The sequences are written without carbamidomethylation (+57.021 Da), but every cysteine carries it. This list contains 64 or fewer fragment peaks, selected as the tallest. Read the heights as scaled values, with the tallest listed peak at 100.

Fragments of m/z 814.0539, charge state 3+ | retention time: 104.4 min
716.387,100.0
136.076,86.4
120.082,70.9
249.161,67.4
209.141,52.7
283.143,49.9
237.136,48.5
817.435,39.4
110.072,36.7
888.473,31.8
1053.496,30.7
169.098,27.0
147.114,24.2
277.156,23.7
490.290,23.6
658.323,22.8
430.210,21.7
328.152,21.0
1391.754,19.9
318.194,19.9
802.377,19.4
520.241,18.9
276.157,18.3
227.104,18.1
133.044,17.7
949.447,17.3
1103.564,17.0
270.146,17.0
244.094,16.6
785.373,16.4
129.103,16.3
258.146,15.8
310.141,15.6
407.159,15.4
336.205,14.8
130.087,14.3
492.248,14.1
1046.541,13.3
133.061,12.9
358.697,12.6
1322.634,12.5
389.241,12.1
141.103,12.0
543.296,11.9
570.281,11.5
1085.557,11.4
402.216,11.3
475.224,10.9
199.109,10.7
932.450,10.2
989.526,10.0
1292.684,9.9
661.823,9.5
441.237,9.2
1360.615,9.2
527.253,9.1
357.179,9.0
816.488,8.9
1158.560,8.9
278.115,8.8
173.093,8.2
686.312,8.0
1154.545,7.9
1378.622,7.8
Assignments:
ion	m/z
y1	147.114
y2	276.157
y3	389.241
y4	490.290
y6	716.387
y6²⁺	358.697
y7	817.435
y8	888.473
y9	989.526
y10	1046.541
y11	1103.564
y13	1378.622
b2	277.156
b5	520.241
b8	802.377
b9	949.447
y1-H2O	129.103
y1-NH3	130.087
y2-H2O	258.146
y4-NH3²⁺	237.136
y11-H2O	1085.557
y13-H2O	1360.615
a2	249.161
a5	492.248
PA-CO internal	141.103
PA internal	169.098
TA internal	173.093
TP internal	199.109
EP internal	227.104
GGE internal	244.094
ATP internal	270.146
YGG internal	278.115
PAN internal	283.143
TPE-H2O internal	310.141
TPE internal	328.152
YGGE internal	407.159
PANF internal	430.210
PETI internal	441.237
PANFL internal	543.296
PETIE internal	570.281
PANFLD internal	658.323
imm. F	120.082
imm. C(cam)	133.044
imm. Y	136.076
Call: LYGGEPANFLDCGGTATPETIEK
Estimated confidence: 99%
Molecular formula: C106H162N26O38S | Monoisotopic mass: 2439.1264 Da | Precursor mass error: +5.5 ppm | Share of listed intensity explained: 77% | Bond coverage: 15 of 22 | Source protein: Succinate--CoA ligase [ADP-forming] subunit beta, mitochondrial (LSC2, A0A1D8PTB5) | Measured neutral mass: 2439.140 Da

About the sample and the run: Derived from Candida albicans. Experimental condition: material: isolated mitochondria; extract: FASP trypsin digest. enzyme=trypsin. Mass spectrometer: LTQ Orbitrap Elite. Fragmentation method: HCD.